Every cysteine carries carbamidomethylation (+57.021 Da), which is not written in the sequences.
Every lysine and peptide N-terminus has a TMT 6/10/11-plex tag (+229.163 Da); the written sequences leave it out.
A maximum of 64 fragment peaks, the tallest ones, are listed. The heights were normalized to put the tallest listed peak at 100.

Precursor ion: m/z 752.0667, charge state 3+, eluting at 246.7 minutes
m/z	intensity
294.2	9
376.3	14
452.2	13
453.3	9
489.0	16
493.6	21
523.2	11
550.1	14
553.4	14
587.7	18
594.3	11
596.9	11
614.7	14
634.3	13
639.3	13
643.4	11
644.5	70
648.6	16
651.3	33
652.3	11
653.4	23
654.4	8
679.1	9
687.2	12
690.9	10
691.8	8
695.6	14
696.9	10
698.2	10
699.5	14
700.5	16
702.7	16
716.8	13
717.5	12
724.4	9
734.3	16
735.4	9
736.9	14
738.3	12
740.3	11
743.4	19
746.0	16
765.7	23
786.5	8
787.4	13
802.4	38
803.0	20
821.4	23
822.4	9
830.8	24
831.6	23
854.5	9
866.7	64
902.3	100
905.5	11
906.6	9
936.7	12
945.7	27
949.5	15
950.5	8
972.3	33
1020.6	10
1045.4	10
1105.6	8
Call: SFAVGTLAESIQGLGAASAQF (90%)
Elemental formula: C98[13C]4H161N24[15N]O32
Monoisotopic mass: 2253.1844 Da
Backbone bonds with an ion: 12 of 20
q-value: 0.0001
Protein: Importin 4 (Predicted), isoform CRA_b (Ipo4, A6KH24)
Position in protein: 876-896
Cleavage: one end was not made by the enzyme
Order not fixed by the main ion series: S1-V4, G5-L7, A8-E9, G13-L14, Q20-F21
What each peak is:
294.2  y2
452.2  y4
523.2  y5
594.3  y6
596.9  b10++
634.3  b4
644.5  b11-H2O++
651.3  y7
652.3  y7 iso1
653.4  b11++
802.4  b14++
821.4  y9
822.4  y9 iso1
866.7  b16++
902.3  b17++
905.5  b7
945.7  b18++
949.5  y10
950.5  y10 iso1
972.3  b19-H2O++
1105.6  b9

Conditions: The sample analysed here came from Rattus norvegicus. The sample: strain: Han Wistar (RjHan:WI); time: 12 weeks on diet; diet: CDAA and CSAA animals mixed in one TMT plex. enzyme=trypsin. Instrument: Orbitrap Fusion Lumos, CID. Fragment tolerance: 0.5 m/z.